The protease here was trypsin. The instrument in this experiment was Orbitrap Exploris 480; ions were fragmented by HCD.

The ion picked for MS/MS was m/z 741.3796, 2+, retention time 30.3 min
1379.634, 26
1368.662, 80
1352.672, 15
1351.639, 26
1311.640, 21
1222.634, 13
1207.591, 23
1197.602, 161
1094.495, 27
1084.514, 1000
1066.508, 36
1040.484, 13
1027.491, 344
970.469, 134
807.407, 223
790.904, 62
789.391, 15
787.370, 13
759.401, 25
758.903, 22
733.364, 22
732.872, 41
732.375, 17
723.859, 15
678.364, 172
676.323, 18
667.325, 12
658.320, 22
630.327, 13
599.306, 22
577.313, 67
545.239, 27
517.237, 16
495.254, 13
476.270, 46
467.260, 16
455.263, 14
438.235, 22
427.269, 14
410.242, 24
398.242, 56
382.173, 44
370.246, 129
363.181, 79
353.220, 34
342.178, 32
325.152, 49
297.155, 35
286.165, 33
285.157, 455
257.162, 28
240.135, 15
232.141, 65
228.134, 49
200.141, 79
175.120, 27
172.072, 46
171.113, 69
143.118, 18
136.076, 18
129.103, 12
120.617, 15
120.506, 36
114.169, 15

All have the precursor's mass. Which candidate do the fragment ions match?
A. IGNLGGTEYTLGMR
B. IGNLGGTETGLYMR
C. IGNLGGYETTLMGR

It's C: IGNLGGYETTLMGR. Matching b and y ions: 15 for A, 12 for B and 18 for C.

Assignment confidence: 0.99
Interpreted peaks:
immonium Y 136.08
a2 143.12
b2 171.11
internal-GN 172.07
y1 175.12
internal-NL-CO 200.14
internal-NL 228.13
y2 232.14
a3 257.16
b3 285.16
internal-GNLG 342.18
y3 363.18
a4 370.25
b4 398.24
a5 427.27
b5-NH3 438.24
b5 455.26
y4 476.27
b6-NH3 495.25
y5 577.31
y11++ 599.31
b7-NH3 658.32
y13-NH3++ 676.32
y6 678.36
precursor-H2O++ 732.38
precursor-NH3++ 732.87
b8-NH3 787.37
y7-H2O 789.39
y7 807.41
y8 970.47
y9 1027.49
y10-H2O 1066.51
y10 1084.51
y11 1197.60
y12 1311.64
y13-NH3 1351.64
y13 1368.66